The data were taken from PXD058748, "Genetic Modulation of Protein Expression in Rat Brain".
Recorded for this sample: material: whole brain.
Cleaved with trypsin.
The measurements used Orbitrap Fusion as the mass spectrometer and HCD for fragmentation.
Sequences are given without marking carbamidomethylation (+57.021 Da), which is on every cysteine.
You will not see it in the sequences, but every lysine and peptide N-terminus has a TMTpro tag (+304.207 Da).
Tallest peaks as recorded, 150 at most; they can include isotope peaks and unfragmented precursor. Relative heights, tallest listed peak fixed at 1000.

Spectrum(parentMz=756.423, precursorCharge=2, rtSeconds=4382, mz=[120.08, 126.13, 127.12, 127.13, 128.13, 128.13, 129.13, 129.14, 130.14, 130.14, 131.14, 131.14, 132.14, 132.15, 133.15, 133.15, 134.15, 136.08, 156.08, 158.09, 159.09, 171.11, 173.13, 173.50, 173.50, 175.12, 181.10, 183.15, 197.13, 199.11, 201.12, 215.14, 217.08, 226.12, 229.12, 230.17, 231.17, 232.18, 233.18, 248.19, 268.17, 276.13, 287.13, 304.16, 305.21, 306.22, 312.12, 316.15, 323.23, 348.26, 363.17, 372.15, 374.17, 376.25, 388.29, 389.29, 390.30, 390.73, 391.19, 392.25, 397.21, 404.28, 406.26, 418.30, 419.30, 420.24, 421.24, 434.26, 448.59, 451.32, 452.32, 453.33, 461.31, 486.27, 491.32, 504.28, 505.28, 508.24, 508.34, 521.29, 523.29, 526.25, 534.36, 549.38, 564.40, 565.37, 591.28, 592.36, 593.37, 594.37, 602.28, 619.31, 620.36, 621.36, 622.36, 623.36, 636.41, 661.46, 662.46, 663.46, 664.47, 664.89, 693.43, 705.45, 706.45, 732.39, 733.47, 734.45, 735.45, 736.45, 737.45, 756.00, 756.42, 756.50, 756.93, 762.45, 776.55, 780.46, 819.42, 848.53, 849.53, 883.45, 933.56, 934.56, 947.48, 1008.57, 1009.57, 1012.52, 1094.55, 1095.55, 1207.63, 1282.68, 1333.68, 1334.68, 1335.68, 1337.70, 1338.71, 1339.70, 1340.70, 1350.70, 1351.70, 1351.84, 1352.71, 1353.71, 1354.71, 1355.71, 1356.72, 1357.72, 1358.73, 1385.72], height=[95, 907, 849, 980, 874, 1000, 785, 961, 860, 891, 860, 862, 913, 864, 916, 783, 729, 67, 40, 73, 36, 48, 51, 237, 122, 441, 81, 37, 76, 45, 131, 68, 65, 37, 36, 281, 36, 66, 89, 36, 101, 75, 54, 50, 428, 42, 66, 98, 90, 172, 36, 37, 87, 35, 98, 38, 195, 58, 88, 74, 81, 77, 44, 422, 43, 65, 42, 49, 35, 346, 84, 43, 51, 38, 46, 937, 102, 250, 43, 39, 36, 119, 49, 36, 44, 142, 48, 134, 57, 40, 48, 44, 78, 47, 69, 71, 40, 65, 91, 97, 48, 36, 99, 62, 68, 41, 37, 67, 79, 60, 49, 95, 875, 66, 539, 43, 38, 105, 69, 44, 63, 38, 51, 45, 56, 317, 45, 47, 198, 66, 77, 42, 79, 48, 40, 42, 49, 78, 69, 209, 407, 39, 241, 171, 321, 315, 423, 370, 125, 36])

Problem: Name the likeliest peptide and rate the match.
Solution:
  LFQSLDISER 99%

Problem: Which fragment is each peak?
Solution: 120.08 (imm F), 126.13 (reporter ion), 127.12 (reporter ion), 127.13 (reporter ion), 128.13 (reporter ion), 128.13 (reporter ion), 129.13 (reporter ion), 129.14 (reporter ion), 130.14 (reporter ion), 130.14 (reporter ion), 131.14 (reporter ion), 131.14 (reporter ion), 132.14 (reporter ion), 132.15 (reporter ion), 133.15 (reporter ion), 133.15 (reporter ion), 134.15 (reporter ion), 158.09 (y1-NH3), 175.12 (y1), 287.13 (y2-NH3), 304.16 (y2), 305.21 (intact tag), 306.22 (intact tag iso1), 316.15 (int(SLD)), 363.17 (int(FQS)), 374.17 (y3-NH3), 390.30 (a1), 391.19 (y3), 418.30 (b1), 419.30 (b1 iso1), 486.27 (y4-H2O), 504.28 (y4), 505.28 (y4 iso1), 565.37 (b2), 602.28 (y5-NH3), 619.31 (y5), 693.43 (b3), 732.39 (y6), 756.42 (precursor 2+), 756.93 (precursor 2+ iso1), 762.45 (b4-H2O), 780.46 (b4), 819.42 (y7), 947.48 (y8), 1008.57 (b6), 1009.57 (b6 iso1), 1094.55 (y9), 1095.55 (y9 iso1)

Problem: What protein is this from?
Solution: TBC1 domain containing kinase (Tbck, A0ABK0M685), residues 203 to 212; the same sequence is also encoded elsewhere (other genes: 1).